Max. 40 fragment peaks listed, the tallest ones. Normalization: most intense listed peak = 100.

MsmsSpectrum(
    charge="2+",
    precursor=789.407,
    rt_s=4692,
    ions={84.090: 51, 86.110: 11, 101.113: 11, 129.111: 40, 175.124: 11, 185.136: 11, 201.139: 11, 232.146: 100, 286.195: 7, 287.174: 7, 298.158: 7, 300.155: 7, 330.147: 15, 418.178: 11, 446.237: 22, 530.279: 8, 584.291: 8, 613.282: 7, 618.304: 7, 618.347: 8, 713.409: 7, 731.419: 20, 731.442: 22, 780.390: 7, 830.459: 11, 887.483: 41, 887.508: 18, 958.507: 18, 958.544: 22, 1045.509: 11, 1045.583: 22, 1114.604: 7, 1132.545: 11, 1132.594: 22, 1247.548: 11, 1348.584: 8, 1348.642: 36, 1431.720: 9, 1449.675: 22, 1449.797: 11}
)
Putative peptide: KTTDSSAGVLATVDGR
Probability correct: 0.99
Competing matches: none
Chemical formula: C64H112N20O26
Monoisotopic mass: 1576.8057 Da
Matched intensity: 56%
Backbone bonds with an ion: 12 of 15
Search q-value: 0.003
Protein match: Putative peptidyl-prolyl cis-trans isomerase HP_0175 (HP_0175, P56112)
Observed mass: 1576.799 Da
Order not shown by the fragments: T3-D4, A11-T12, V13-D14
Fragment assignments: y1 at 175.124; y2 at 232.146; y3-NH3 at 330.147; b4 at 446.237; y5-NH3 at 530.279; y6 at 618.304; y7-H2O at 713.409; y7 at 731.419; parent-H2O 2+ at 780.390; y8 at 830.459; y9 at 887.483; y10 at 958.544; y11 at 1045.583; b12-H2O at 1114.604; b12 at 1132.594; y14 at 1348.642; y15-H2O at 1431.720; y15 at 1449.675

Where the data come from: Experimental condition: organism: Helicobacter pylori. Enzyme: trypsin.